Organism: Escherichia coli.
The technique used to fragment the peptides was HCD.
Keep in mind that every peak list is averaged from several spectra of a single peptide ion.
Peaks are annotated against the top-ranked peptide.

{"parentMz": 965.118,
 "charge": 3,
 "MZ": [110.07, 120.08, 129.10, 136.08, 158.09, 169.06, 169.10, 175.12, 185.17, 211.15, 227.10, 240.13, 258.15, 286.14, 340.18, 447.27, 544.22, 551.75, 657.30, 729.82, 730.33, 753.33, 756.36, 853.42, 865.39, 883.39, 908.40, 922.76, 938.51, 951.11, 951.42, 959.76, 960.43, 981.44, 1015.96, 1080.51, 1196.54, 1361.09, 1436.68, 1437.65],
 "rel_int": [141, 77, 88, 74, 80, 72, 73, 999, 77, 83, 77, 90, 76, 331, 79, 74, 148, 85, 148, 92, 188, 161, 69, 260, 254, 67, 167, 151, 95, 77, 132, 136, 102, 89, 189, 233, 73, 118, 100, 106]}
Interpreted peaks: 175.12 y1 +R; 753.33 y6; 981.44 y8 +VE; 1080.51 y9 +V; 1437.65 y12 +ELD; 286.14 b3 +EGV; 158.09 y1-17; 169.06 b2-18; 258.15 a3; 120.08 F immonium
Best candidate: EGVITVEEGS(ac)GLENELDVVEGMQFDR
Est. probability: 60%
Could also be: another sequence or form (confidence 40%)